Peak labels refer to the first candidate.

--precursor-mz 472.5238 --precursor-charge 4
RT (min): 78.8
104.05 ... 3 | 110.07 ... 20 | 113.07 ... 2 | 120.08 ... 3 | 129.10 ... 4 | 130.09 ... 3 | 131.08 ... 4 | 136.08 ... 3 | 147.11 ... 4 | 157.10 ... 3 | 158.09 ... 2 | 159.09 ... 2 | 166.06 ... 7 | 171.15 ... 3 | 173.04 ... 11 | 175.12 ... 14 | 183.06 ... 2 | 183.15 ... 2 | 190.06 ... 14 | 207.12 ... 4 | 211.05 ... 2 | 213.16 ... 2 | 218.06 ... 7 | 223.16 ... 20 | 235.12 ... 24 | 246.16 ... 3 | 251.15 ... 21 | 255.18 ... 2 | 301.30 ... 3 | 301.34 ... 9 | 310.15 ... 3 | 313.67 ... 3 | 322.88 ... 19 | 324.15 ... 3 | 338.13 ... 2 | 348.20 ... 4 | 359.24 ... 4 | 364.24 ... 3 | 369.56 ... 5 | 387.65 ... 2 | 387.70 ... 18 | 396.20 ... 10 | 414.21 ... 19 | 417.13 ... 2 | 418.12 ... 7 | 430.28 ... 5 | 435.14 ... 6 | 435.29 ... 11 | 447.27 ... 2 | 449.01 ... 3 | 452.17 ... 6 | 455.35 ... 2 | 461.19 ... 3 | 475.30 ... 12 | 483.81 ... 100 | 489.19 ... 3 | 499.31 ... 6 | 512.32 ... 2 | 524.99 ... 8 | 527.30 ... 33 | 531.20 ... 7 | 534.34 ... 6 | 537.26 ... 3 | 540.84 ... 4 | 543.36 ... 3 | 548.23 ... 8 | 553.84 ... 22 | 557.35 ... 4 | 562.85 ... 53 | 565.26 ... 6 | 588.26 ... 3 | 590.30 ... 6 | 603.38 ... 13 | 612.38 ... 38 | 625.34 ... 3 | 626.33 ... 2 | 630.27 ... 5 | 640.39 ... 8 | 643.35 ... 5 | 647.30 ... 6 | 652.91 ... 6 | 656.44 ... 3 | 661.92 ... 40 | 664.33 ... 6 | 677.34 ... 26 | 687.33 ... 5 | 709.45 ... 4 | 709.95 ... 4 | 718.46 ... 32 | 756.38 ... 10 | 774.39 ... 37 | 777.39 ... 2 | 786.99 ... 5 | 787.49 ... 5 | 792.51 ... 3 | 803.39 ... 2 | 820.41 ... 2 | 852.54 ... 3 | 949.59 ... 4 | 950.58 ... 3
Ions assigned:
175.12	y1
246.16	y2
359.24	y3
430.28	y4
543.36	y5
656.44	y6
435.29	y8^2
483.81	y9^2
322.88	y9^3
534.34	y10^2
562.85	y11^2
612.38	y12^2
661.92	y13^2
718.46	y14^2
786.99	y15^2
524.99	y15^3
557.35	y16^3
218.06	b2
452.17	b4
565.26	b5
664.33	b6
820.41	b8
158.09	y1-NH3
852.54	y8-NH3
949.59	y9-NH3
475.30	y9-NH3^2
553.84	y11-H2O^2
603.38	y12-H2O^2
652.91	y13-H2O^2
709.45	y14-H2O^2
709.95	y14-NH3^2
435.14	b4-NH3
548.23	b5-NH3
647.30	b6-NH3
324.15	b6-NH3^2
803.39	b8-NH3
190.06	a2
537.26	a5
129.10	int VG-CO
157.10	int VG
207.12	int PH-CO
213.16	int IV
223.16	int HI-CO
235.12	int PH
251.15	int HI
338.13	int CPH
348.20	int PHI
447.27	int PHIV
110.07	Imm-H
787.49	y15^2 isotope
Peptide: NCPHIVVGTPGRILALAR 0.99
PTMs: none
Theoretical neutral mass: 1886.0673 Da
Precursor mass error: -0.6 ppm
Explained intensity: 65%
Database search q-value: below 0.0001
Protein: Spliceosome RNA helicase Ddx39b (Ddx39b, Q9Z1N5)
Measured neutral mass: 1886.066 Da
Stretches of unproven order: N1-C2, G11-R12

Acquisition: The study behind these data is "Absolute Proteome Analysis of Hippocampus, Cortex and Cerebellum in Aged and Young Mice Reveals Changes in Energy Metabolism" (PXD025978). The analysed material came from Mus musculus. The sample: strain: C57BL/10J; extract: SDS lysate, MED FASP LysC and trypsin digest. Proteolysis: trypsin. Instrument: Q Exactive HF (fragmentation by HCD).